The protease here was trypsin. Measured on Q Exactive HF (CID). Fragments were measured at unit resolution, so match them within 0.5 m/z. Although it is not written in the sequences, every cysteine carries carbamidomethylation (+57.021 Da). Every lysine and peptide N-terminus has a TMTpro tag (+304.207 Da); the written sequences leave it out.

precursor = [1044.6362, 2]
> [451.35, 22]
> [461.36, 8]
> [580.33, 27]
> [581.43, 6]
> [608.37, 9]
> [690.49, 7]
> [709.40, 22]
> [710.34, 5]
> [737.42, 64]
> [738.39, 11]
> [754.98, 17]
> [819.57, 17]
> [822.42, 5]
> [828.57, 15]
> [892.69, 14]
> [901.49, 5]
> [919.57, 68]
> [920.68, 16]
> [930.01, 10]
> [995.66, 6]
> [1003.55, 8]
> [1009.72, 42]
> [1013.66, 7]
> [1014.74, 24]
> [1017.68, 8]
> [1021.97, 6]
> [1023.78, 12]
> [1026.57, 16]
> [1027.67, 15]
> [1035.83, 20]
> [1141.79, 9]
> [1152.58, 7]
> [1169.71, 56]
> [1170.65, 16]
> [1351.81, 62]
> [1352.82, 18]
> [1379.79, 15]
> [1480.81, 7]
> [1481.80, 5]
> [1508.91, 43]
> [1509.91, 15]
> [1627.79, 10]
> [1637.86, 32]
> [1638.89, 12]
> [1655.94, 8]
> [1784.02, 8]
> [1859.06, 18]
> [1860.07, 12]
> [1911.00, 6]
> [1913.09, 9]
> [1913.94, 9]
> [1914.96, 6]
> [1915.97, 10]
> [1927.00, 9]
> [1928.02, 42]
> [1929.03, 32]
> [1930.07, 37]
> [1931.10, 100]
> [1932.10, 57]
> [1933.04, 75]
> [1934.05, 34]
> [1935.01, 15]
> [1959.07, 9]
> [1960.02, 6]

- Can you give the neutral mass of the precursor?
  In daltons, 2087.258, from (m/z − 1.00728) × 2.

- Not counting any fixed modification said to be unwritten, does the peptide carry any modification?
  Nope.

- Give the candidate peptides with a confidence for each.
  RFEKPLEEK
Match probability: 99%

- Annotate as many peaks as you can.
  451.35 (y1) | 580.33 (y2) | 822.42 (y4) | 919.57 (y5) | 1351.81 (y6) | 461.36 (b1) | 608.37 (b2) | 737.42 (b3) | 1169.71 (b4) | 1379.79 (b6) | 690.49 (b6^2) | 1508.91 (b7) | 754.98 (b7^2) | 1637.86 (b8) | 819.57 (b8^2) | 901.49 (y5-H2O) | 1152.58 (b4-NH3) | 709.40 (y3 or a3) | 1035.83 (precursor-H2O^2) | 581.43 (y2 M+1) | 738.39 (b3 M+1) | 920.68 (y5 M+1) | 1170.65 (b4 M+1) | 1352.82 (y6 M+1) | 1509.91 (b7 M+1) | 1638.89 (b8 M+1)

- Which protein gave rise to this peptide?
  SERPINE1 mRNA-binding protein 1 (SERBP1, Q8NC51), residues 137 to 145.

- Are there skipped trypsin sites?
  1 found, after R1.

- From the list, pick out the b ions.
  b1, b2, b3, b4, b6, b7 and b8.

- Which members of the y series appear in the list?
  y1, y2, y4, y5 and y6.